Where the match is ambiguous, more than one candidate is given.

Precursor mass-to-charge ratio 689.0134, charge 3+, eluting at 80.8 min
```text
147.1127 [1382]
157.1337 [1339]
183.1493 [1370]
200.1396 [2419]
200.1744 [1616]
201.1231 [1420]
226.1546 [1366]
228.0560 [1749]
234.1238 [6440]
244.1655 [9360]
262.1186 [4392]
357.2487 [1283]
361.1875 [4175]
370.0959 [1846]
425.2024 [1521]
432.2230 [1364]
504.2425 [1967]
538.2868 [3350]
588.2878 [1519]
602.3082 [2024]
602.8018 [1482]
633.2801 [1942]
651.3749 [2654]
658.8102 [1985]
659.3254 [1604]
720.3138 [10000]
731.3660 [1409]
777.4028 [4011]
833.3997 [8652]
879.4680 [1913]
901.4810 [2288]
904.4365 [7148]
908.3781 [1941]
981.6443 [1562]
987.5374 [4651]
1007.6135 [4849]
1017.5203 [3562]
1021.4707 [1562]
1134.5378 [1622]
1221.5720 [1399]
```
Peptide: NFVALADLGM(ox)LAISENNEK, 99%
PTMs: oxidation on M10; Formula: C89H145N23O31S; Calculated monoisotopic mass: 2064.0198 Da; Explained intensity: 50%; Bond coverage: 13 of 18; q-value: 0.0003; Source protein: Putative tetratricopeptide repeat domain protein (PBR_1916, D8DZ11); Organism: Segatella baroniae; Observed mass: 2064.018 Da; Residues the ladder does not order: N1-F2, L5-D7, N16-E18
Peaks accounted for: y1 147.1127; int(IS) 201.1231; a2 234.1238; b2 262.1186; b3 361.1875; b4 432.2230; y4 504.2425; y5 633.2801; y12-NH3(2+) 659.3254; y6 720.3138; b7 731.3660; y7 833.3997; b9 901.4810; y8 904.4365; y9 1017.5203; y11 1221.5720

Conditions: Sample organism: Segatella baroniae B14. Sample conditions: strain: B14; material: cells; medium: M2-B. The protein sample was treated with trypsin for digestion. Tandem mass spectra were obtained on Q Exactive HF by means of HCD fragmentation.